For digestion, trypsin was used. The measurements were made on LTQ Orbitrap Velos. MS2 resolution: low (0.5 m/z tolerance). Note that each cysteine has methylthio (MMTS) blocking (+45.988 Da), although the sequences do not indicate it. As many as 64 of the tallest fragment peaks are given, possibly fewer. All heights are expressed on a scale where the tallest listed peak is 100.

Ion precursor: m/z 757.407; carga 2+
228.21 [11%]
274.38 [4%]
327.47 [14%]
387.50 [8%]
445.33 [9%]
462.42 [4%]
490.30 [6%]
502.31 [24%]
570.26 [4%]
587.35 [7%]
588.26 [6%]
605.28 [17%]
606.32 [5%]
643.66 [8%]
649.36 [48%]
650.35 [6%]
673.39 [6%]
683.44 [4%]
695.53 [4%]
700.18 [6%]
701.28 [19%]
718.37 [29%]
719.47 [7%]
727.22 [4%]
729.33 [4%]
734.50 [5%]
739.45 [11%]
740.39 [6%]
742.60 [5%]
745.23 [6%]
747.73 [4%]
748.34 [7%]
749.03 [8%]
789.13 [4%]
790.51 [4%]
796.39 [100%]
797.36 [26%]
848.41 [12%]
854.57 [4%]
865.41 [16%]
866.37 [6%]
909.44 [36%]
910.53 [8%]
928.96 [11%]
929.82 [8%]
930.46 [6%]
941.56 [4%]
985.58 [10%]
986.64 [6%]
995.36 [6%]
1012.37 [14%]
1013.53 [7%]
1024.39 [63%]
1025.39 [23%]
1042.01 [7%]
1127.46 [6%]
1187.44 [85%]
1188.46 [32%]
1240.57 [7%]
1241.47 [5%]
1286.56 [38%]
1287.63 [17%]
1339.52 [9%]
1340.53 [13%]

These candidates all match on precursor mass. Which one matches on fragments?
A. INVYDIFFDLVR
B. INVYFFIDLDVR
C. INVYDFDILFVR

INVYDIFFDLVR, labeled A. b and y ions that find a matching peak: 21 for A, 13 for B and 13 for C.

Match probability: 0.99
Peaks accounted for:
m/z 274.38: y2
m/z 387.50: y3
m/z 502.31: y4
m/z 649.36: y5
m/z 796.39: y6
m/z 909.44: y7
m/z 1024.39: y8
m/z 1187.44: y9
m/z 1286.56: y10
m/z 228.21: b2
m/z 327.47: b3
m/z 490.30: b4
m/z 605.28: b5
m/z 718.37: b6
m/z 865.41: b7
m/z 1012.37: b8
m/z 1127.46: b9
m/z 1240.57: b10
m/z 1339.52: b11
m/z 587.35: b5-H2O
m/z 848.41: b7-NH3
m/z 995.36: b8-NH3
m/z 462.42: a4
m/z 701.28: b6-NH3 or y11++
m/z 748.34: precursor-H2O++
m/z 606.32: b5 isotope
m/z 650.35: y5 isotope
m/z 719.47: b6 isotope
m/z 797.36: y6 isotope
m/z 866.37: b7 isotope
m/z 910.53: y7 isotope
m/z 1013.53: b8 isotope
m/z 1025.39: y8 isotope
m/z 1188.46: y9 isotope
m/z 1241.47: b10 isotope
m/z 1287.63: y10 isotope